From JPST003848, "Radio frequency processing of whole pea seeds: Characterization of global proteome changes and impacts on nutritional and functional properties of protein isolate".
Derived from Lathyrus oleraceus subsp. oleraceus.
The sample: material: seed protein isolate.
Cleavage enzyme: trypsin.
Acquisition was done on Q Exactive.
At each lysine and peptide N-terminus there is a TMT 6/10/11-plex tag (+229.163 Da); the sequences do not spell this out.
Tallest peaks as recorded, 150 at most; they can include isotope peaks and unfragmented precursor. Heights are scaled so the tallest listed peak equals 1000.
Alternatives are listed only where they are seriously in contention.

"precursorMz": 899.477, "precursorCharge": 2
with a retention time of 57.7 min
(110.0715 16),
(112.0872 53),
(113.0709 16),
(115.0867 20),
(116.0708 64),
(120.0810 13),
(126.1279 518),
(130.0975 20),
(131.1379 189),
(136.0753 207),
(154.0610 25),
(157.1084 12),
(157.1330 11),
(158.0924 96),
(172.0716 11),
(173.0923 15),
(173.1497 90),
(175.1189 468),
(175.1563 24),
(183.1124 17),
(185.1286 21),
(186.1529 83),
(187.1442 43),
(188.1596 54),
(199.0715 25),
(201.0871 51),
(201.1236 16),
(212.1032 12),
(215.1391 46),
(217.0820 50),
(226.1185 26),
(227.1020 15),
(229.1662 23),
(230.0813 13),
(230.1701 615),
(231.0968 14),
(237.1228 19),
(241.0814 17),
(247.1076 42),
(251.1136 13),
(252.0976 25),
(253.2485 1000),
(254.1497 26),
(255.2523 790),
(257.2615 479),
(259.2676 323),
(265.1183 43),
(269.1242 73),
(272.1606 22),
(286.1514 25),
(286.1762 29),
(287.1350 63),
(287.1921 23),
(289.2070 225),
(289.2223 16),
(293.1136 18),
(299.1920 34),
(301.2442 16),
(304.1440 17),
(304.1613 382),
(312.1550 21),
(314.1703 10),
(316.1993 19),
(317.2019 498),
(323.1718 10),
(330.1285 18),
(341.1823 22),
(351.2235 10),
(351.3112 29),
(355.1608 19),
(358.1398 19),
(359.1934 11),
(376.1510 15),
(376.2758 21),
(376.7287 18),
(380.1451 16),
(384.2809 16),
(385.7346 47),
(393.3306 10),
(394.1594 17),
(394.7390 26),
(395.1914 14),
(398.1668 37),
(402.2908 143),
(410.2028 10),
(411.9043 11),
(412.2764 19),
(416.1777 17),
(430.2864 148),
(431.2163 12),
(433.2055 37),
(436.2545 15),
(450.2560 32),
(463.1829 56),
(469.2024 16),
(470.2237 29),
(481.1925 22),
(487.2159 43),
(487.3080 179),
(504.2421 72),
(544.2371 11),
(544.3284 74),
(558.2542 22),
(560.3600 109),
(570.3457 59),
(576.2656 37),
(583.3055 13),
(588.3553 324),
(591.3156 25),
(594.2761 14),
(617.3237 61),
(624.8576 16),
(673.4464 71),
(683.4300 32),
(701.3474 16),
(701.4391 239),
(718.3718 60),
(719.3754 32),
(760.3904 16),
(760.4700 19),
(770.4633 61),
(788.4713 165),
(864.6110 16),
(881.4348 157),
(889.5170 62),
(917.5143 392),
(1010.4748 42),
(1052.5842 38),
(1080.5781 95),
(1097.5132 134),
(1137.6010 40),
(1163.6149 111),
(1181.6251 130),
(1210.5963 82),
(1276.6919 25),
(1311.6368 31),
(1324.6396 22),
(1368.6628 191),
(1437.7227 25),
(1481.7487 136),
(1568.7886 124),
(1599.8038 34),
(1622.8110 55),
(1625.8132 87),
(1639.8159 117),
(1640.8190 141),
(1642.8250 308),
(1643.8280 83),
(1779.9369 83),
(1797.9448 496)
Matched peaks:
230.1701,whole tag
126.1279,tag reporter
317.2019,b1
1797.9448,parent
175.1189,y1
917.5143,b7
304.1613,y2
588.3553,b4
701.4391,b5
289.2070,a1
136.0753,Imm-Y
1368.6628,y12
131.1379,tag reporter
487.3080,b3
788.4713,b6
881.4348,y7
430.2864,b2
402.2908,a2
1481.7487,y13
1097.5132,y9
1181.6251,b9
1163.6149,b9-H2O
560.3600,a4
158.0924,y1-NH3
1080.5781,b8
1210.5963,y10
504.2421,y4
673.4464,a5
287.1350,y2-NH3
889.5170,a7
770.4633,b6-H2O
617.3237,y5
718.3718,y6
570.3457,b4-H2O
112.0872,Imm-R-NH3
201.0871,int. AE
217.0820,int. SE
215.1391,int. TL
187.1442,int. TL-CO
487.2159,y4-NH3
265.1183,int. YT
247.1076,int. YT-H2O
1010.4748,y8
1052.5842,a8
433.2055,y3
719.3754,y6 isotope
683.4300,b5-H2O
1311.6368,y11
286.1762,int. TIA
254.1497,int. LGT-H2O
286.1514,y2-H2O
199.0715,int. SE-H2O
1276.6919,b10-H2O
481.1925,int. SEYT
272.1606,int. LGT
185.1286,int. IA
237.1228,int. YT-CO
412.2764,b2-H2O
293.1136,int. EY
330.1285,int. AEE
416.1777,y3-NH3
183.1124,int. LS-H2O
394.1594,int. EYT
380.1451,int. SEY
201.1236,int. LS
701.3474,y6-NH3
376.1510,int. EYT-H2O
173.0923,int. AE-CO
157.1084,y1-H2O
431.2163,int. TLSE
157.1330,int. IA-CO
359.1934,int. GTLS
314.1703,int. IAE
Putative peptide: SLGTLSEYTIAEER [very strong, 99%]
Modifications: only the fixed ones | Elemental formula: C75[13C]4H129N18[15N]O28 | Calculated mass: 1796.9359 Da | Share of listed intensity explained: 60% | Backbone bonds with an ion: 13 of 13 | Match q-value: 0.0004 | Measured neutral mass: 1796.939 Da | Residues whose order the peaks leave open: none